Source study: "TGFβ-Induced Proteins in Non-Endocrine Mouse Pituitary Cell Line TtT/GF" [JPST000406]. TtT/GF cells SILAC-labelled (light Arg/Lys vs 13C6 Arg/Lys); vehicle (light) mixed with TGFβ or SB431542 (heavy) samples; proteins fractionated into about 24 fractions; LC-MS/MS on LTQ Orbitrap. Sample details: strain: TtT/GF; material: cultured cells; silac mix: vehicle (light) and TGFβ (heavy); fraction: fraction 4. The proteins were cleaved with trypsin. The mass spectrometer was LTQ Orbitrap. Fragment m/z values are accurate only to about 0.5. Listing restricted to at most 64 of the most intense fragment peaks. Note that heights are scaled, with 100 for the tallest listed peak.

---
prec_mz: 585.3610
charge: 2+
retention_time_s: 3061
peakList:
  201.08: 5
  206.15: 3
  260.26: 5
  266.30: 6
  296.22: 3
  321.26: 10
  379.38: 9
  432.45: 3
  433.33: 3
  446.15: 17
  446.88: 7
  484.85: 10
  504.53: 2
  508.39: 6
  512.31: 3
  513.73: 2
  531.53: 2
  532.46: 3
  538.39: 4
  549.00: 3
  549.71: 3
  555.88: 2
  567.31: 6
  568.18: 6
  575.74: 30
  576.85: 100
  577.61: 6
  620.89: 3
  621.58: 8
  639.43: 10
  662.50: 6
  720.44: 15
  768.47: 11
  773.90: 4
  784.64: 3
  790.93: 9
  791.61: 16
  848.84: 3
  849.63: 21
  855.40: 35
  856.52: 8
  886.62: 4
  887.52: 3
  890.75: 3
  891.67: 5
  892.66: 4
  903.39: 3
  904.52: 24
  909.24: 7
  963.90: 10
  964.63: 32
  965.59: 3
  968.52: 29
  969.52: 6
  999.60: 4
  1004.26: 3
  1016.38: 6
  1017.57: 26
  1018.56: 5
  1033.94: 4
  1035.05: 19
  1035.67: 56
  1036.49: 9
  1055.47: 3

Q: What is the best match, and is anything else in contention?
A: K(+6.02)ADEVLEILK(+6.02) [0.99]

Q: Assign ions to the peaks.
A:
b2	206.15
y2	266.30
b3	321.26
y3	379.38
b4-NH3	433.33
y4	508.39
p-H2O++	576.85
y5	621.58
b6	662.50
y6	720.44
b7	791.61
y7	849.63
b8-H2O	886.62
b8	904.52
y8	964.63
y8 13C	965.59
b9-H2O	999.60
b9	1017.57
y9	1035.67
y9 13C	1036.49

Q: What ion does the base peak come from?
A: The peak at m/z 576.85 is assigned to p-H2O++, which represents the whole peptide after loss of water.

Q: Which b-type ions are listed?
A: b2, b3, b6, b7, b8 and b9.

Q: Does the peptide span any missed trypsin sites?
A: No missed sites.